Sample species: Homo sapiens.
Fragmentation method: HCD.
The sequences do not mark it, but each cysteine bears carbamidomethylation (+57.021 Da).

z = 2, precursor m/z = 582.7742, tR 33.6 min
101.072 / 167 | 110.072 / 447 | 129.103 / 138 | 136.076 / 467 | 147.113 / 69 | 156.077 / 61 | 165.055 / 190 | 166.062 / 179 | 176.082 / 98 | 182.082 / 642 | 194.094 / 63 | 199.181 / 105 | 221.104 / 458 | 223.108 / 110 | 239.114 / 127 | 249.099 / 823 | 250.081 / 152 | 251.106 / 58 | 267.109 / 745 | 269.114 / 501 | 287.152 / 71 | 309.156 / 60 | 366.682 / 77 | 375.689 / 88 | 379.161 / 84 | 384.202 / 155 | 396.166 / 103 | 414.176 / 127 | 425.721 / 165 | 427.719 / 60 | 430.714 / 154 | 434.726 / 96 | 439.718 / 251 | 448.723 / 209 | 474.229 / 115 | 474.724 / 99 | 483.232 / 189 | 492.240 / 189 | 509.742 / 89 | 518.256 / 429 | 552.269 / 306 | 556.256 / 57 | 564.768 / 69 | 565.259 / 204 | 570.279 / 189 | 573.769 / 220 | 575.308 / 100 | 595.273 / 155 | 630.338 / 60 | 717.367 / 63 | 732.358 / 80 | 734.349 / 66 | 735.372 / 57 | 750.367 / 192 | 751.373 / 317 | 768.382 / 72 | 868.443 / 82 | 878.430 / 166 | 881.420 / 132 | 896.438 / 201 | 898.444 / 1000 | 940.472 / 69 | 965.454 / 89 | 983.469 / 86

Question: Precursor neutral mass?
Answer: The value is 1163.534 Da, the product of (m/z − 1.00728) and 2.

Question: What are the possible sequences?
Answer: {"EHFRPTQSY": 0.99}

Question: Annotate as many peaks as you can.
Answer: imm Q (101.072); imm H (110.072); imm Y (136.076); y1+ (182.082); a2+ (239.114); b2-H2O+ (249.099); y2-H2O+ (251.106); b2+ (267.109); y2+ (269.114); b6-H2O++ (375.689); y3-H2O+ (379.161); b3-H2O+ (396.166); b3+ (414.176); b7-H2O++ (439.718); b7++ (448.723); b8-H2O++ (483.232); b8++ (492.240); y8-NH3++ (509.742); y8++ (518.256); b4-H2O+ (552.269); b4+ (570.279); p-H2O++ (573.769); y5+ (595.273); y6-NH3+ (734.349); b6-H2O+ (750.367); y6+ (751.373); b6+ (768.382); a7+ (868.443); b7-H2O+ (878.430); y7-NH3+ (881.420); b7+ (896.438); y7+ (898.444); b8-H2O+ (965.454); b8+ (983.469)

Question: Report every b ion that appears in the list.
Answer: b2, b3, b4, b6, b7 and b8.

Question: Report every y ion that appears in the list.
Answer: y1, y2, y5, y6, y7 and y8.